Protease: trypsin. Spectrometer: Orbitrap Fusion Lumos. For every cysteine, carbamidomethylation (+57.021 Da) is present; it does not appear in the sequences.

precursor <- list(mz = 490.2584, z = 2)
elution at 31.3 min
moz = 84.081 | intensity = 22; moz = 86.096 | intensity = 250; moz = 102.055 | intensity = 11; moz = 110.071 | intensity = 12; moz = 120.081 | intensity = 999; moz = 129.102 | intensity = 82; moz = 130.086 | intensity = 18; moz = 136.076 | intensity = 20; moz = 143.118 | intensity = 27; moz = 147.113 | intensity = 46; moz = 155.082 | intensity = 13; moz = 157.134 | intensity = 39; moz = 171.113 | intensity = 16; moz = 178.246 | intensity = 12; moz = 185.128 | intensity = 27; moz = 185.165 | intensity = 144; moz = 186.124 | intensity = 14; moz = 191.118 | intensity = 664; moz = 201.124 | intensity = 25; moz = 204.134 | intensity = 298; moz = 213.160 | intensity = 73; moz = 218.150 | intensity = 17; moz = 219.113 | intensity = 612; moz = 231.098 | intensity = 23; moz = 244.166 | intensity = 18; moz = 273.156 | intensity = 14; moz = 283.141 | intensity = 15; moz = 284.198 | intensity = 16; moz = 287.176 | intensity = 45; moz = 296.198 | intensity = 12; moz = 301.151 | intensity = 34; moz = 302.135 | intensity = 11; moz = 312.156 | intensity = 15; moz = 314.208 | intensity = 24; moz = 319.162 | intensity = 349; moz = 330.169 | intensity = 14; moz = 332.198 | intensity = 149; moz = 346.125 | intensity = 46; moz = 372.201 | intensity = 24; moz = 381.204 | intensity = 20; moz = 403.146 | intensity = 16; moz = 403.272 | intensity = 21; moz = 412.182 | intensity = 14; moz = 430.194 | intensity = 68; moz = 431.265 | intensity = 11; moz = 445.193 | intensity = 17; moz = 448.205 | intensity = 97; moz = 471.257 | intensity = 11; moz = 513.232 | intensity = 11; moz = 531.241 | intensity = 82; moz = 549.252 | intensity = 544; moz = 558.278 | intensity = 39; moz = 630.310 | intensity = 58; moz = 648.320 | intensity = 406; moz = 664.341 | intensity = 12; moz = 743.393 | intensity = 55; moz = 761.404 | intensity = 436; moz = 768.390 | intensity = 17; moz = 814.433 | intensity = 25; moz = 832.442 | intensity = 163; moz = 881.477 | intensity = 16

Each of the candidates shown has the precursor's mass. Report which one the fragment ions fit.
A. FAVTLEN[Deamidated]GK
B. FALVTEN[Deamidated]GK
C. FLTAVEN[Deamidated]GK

Option: B; peptide: FALVTEN[Deamidated]GK.

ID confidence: 99%
Peak identities: 84.081 [imm. K-NH3], 86.096 [imm. L/I], 102.055 [imm. E], 120.081 [imm. F], 129.102 [y1-H2O], 130.086 [y1-NH3], 147.113 [y1], 157.134 [internal-AL-CO], 185.128 [internal-AL], 185.165 [internal-LV-CO], 186.124 [y2-H2O], 191.118 [a2], 201.124 [internal-VT], 204.134 [y2], 213.160 [internal-LV], 219.113 [b2], 231.098 [internal-TE], 284.198 [internal-ALV], 296.198 [internal-LVT-H2O], 301.151 [y3-H2O], 302.135 [y3-NH3], 312.156 [internal-VTE-H2O], 314.208 [internal-LVT], 319.162 [y3], 330.169 [internal-VTE], 332.198 [b3], 346.125 [internal-TEN[Deamidated]], 372.201 [y7-H2O(2+)], 381.204 [y7(2+)], 403.146 [internal-TEN[Deamidated]G], 403.272 [a4], 430.194 [y4-H2O], 431.265 [b4], 445.193 [internal-VTEN[Deamidated]], 448.205 [y4], 531.241 [y5-H2O], 549.252 [y5], 630.310 [y6-H2O], 648.320 [y6], 743.393 [y7-H2O], 761.404 [y7], 814.433 [y8-H2O], 832.442 [y8]